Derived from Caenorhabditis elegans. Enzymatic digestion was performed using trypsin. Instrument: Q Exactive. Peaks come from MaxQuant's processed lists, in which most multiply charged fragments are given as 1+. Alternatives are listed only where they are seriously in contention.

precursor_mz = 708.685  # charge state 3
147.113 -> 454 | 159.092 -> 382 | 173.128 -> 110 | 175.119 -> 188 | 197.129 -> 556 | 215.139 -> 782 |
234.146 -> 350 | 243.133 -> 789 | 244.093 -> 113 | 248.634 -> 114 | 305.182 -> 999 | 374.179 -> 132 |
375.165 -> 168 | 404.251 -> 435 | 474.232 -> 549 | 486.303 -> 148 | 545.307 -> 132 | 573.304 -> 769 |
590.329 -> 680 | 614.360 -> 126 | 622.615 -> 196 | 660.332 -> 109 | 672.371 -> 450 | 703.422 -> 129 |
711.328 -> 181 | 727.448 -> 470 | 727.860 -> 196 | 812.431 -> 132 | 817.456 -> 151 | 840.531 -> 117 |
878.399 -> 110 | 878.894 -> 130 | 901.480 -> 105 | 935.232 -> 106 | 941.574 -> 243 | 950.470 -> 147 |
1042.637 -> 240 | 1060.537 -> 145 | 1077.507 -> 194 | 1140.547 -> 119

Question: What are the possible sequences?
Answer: VPYNVVYDQDNNIWVASK
Probability correct: 99%

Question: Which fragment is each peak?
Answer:
y1	147.113
y2	234.146
y3	305.182
y4	404.251
y5	590.329
y7	817.456
b2	197.129
b4	474.232
b5	573.304
b6	672.371
b8	950.470
a5	545.307
int DQ	244.093
int PYN	375.165
immonium W	159.092

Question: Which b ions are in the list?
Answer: b2, b4, b5, b6 and b8.